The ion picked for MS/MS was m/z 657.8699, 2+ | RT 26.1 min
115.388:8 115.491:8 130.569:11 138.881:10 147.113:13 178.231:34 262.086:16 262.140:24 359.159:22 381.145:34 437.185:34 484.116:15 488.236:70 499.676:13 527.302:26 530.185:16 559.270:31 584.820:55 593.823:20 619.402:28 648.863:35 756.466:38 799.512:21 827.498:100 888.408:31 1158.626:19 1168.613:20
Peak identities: 147.113 -> y1; 262.140 -> y2; 488.236 -> y4; 559.270 -> y5; 1158.626 -> y10; 619.402 -> b5; 756.466 -> b6; 827.498 -> b7; 527.302 -> b9 2+; 1168.613 -> b10; 584.820 -> b10 2+; 648.863 -> prec-H2O 2+
Putative IDs:
* RHLLVHAPEDK - 99%
Modifications: none
Molecular formula: C58H95N19O16
Monoisotopic mass: 1313.7204 Da
Protein: ATP-citrate synthase (Acly, Q91V92)
Location: 167-177
Taxon: Mus musculus
Measured neutral mass: 1313.725 Da
Residues the ladder does not order: H2-V5, P8-E9

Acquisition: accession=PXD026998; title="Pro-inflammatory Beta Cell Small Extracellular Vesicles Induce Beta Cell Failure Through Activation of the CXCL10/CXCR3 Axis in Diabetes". Sample origin: Mus musculus. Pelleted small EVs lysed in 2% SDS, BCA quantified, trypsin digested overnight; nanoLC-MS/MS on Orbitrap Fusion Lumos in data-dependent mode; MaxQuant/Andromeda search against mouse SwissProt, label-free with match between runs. The sample: strain: MIN6; material: small extracellular vesicles from beta cells. enzyme=trypsin. MS instrument: Orbitrap Fusion Lumos | fragmentation: HCD.